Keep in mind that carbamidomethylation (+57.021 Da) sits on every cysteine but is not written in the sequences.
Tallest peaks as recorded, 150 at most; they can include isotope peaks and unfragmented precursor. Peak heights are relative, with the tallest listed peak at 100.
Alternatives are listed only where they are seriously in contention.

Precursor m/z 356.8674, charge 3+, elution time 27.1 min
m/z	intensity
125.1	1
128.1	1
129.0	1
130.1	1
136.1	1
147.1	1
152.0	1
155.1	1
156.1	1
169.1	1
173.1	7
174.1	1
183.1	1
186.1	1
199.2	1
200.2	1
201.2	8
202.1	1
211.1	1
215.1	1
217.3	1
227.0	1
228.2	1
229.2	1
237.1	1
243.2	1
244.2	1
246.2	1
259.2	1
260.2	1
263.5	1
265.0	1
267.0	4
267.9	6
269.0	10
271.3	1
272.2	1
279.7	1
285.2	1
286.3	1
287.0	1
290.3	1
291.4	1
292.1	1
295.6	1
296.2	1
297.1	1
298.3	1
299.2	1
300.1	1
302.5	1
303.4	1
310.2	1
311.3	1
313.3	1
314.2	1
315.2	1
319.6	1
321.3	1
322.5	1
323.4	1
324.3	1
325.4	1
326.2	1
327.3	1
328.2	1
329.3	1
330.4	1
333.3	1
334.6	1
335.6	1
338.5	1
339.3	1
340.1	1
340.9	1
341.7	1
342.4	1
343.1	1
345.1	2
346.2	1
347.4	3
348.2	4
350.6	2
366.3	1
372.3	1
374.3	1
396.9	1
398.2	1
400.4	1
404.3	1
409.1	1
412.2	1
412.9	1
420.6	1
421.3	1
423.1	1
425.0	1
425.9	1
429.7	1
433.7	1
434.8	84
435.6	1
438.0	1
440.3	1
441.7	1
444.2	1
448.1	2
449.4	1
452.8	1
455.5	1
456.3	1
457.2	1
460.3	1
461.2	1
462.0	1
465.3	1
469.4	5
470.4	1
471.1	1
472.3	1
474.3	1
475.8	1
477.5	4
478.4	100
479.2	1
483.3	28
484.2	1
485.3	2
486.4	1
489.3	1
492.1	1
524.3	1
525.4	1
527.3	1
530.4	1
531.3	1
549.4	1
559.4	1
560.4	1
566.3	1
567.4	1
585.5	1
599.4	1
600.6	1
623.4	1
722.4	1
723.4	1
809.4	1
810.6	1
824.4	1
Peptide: LSYTRAMVK
ID confidence: strong
Modified residues: none
Molecular formula: C47H81N13O13S
Theoretical neutral mass: 1067.5798 Da
Error: +0.6 ppm
Species: Bacillus subtilis
Measured neutral mass: 1067.580 Da
Stretches of unproven order: Y3-K9
Fragment annotation: 173.1 a2, 201.2 b2, 434.8 y7^2, 469.4 y8-H2O^2, 478.4 y8^2

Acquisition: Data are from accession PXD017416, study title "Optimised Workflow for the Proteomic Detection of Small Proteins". The analysed material came from Bacillus subtilis subsp. subtilis str. 168. The protease used was trypsin. The data were collected using CID fragmentation. Fragment masses are of low resolution, good to about 0.5 m/z.